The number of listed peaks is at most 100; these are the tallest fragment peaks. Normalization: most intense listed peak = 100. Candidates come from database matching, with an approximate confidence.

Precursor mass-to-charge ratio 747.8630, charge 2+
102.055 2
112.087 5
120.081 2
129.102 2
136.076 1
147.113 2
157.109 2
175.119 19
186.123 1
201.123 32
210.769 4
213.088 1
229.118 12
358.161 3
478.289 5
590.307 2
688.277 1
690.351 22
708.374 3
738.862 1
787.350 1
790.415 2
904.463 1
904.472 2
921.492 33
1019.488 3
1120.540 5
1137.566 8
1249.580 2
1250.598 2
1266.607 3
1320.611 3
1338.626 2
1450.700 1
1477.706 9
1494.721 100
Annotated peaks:
175.119 y_1 +R
478.289 y_3 +FR
708.374 y_5 +TE
921.492 y_7 +NV
1137.566 y_9 +TD
1266.607 y_10 +E
690.351 y_11(2+) +I
229.118 b_2 +DI
358.161 b_3 +E
688.277 b_6 +TDN
787.350 b_7 +V
1320.611 b_11
157.109 y_1-H2O
590.307 y_4-NH3
790.415 y_6-NH3
904.463 y_7-NH3
1019.488 y_8-NH3
1120.540 y_9-NH3
1249.580 y_10-NH3
201.123 a_2
738.862 prec-H2O(2+)
1494.721 prec
102.055 E immonium
112.087 R-NH3 immonium
120.081 F immonium
Interpretation: DIETDNVTEFRR
Estimated probability: 99%
Lower-ranked matches: none in contention
Modifications: none
Monoisotopic mass: 1493.7110 Da
Error: +0.3 ppm
Share of listed intensity explained: 91%
Backbone bonds with an ion: 8 of 11
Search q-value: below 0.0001
Organism: Bacillus subtilis

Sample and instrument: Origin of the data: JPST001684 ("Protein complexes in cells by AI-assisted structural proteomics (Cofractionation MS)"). Organism: Bacillus subtilis subsp. subtilis str. 168. The sample: strain: 168. Digest: trypsin. What were the spectra measured on? Q Exactive.